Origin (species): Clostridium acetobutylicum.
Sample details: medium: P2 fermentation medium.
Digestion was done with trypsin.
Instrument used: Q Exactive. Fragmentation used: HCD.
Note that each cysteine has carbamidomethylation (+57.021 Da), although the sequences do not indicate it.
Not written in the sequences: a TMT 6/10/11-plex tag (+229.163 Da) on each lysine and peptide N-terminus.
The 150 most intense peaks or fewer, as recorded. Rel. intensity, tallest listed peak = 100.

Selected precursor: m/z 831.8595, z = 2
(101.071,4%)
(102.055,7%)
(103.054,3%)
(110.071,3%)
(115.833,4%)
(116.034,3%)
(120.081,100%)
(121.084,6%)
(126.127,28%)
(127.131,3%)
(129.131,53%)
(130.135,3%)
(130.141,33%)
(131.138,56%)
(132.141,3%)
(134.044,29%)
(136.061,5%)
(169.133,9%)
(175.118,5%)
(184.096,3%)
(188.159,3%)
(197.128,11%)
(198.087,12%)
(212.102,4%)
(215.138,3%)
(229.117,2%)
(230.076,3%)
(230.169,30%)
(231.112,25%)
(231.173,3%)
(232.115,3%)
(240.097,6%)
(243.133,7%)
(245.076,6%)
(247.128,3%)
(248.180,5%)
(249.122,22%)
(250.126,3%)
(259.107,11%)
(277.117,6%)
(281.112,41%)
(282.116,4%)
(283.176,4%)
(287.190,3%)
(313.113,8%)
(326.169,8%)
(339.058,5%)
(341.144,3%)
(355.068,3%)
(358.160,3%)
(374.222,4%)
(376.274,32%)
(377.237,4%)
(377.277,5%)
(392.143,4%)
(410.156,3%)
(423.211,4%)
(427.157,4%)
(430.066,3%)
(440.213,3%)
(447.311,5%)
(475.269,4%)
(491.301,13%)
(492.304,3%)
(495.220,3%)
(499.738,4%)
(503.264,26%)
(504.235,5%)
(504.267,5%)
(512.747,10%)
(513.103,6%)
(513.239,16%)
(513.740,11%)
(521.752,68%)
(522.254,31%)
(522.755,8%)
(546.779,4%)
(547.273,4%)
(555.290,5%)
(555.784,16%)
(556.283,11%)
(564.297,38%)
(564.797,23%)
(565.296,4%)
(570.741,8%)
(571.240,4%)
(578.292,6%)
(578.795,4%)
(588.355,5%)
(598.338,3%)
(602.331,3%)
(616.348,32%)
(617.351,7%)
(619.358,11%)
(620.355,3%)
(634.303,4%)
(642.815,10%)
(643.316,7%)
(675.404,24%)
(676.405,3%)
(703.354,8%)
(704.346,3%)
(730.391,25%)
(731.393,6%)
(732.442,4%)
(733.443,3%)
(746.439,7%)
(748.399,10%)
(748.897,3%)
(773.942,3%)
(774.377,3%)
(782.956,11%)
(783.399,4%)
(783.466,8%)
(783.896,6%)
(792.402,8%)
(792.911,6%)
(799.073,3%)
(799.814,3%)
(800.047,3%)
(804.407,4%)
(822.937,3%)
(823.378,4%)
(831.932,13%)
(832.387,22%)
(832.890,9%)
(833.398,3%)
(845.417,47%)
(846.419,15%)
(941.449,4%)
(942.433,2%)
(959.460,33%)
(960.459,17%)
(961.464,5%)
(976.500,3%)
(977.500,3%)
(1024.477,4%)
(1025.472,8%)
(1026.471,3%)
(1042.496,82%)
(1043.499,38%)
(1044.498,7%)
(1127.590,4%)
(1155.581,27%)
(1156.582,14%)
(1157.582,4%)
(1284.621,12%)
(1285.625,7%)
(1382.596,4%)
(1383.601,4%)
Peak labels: [(134.044, "y1 +D"), (281.112, "y2 +F"), (410.156, "y3 +E"), (287.190, "b1 +G"), (374.222, "b2 +S"), (503.264, "b3 +E"), (616.348, "b4 +I"), (730.391, "b5 +N"), (845.417, "b6 +D"), (959.460, "b7 +N"), (1382.596, "b10 +T[Phospho]IE"), (116.034, "y1-H2O"), (392.143, "y3-H2O"), (598.338, "b4-H2O"), (941.449, "b7-H2O"), (942.433, "b7-NH3"), (1042.496, "b8-H3PO4"), (1155.581, "b9-H3PO4"), (1284.621, "b10-H3PO4"), (475.269, "a3"), (588.355, "a4"), (215.138, "internal EI-CO"), (230.076, "internal ND"), (243.133, "internal EI"), (249.122, "internal EF-CO"), (259.107, "internal EF-H2O"), (277.117, "internal EF"), (102.055, "imm(E)"), (120.081, "imm(F)"), (230.169, "tag ion"), (126.127, "reporter"), (127.131, "reporter"), (129.131, "reporter"), (130.135, "reporter"), (130.141, "reporter"), (131.138, "reporter"), (121.084, "imm(F) 13C"), (132.141, "reporter 13C"), (231.173, "tag ion 13C"), (250.126, "internal EF-CO 13C"), (282.116, "y2 13C"), (504.267, "b3 13C"), (617.351, "b4 13C"), (731.393, "b5 13C"), (846.419, "b6 13C"), (960.459, "b7 13C"), (961.464, "b7 13C2"), (1043.499, "b8-H3PO4 13C"), (1044.498, "b8-H3PO4 13C2"), (1156.582, "b9-H3PO4 13C"), (1157.582, "b9-H3PO4 13C2"), (1285.625, "b10-H3PO4 13C"), (1383.601, "b10 13C")]
Peptide matches:
#1 GSEINDNT[Phospho]IEFD (99%)
Elemental formula: C64[13C]4H105N15[15N]O30P | Calculated monoisotopic mass: 1661.7025 Da | Explained intensity: 54% | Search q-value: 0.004